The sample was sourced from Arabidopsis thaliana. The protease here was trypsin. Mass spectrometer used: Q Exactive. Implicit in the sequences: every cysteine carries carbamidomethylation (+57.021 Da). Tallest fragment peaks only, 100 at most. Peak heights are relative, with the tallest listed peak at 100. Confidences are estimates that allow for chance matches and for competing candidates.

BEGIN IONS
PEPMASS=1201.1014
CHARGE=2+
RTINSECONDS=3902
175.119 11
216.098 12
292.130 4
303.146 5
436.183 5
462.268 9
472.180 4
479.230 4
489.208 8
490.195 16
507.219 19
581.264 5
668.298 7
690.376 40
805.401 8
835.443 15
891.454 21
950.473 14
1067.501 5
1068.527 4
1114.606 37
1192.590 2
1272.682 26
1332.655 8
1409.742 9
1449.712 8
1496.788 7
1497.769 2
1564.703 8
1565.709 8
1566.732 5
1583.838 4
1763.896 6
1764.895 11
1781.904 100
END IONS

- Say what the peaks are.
  y1 +R at 175.119; y4 +SLS at 462.268; y6 +VE at 690.376; y7 +D at 805.401; y10 +PLV at 1114.606; y12 +AS at 1272.682; y13 +H at 1409.742; y17 at 1781.904; y17^2 at 891.454; b2 +TN at 216.098; b4 +YG at 436.183; b5 +A at 507.219; y17-H2O at 1763.896; y17-NH3 at 1764.895; b5-H2O at 489.208; b5-NH3 at 490.195; prec-NH3^2 at 1192.590; internal-YGA at 292.130; internal-PTSSHA at 581.264

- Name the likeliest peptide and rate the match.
  1. TNYGAIPTSSHASPLVDVESLSR	0.99

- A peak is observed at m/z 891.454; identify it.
  The annotation at m/z 891.454 is y17^2, which stands for the last 17 residues (PTSSHASPLVDVESLSR), charge 2+.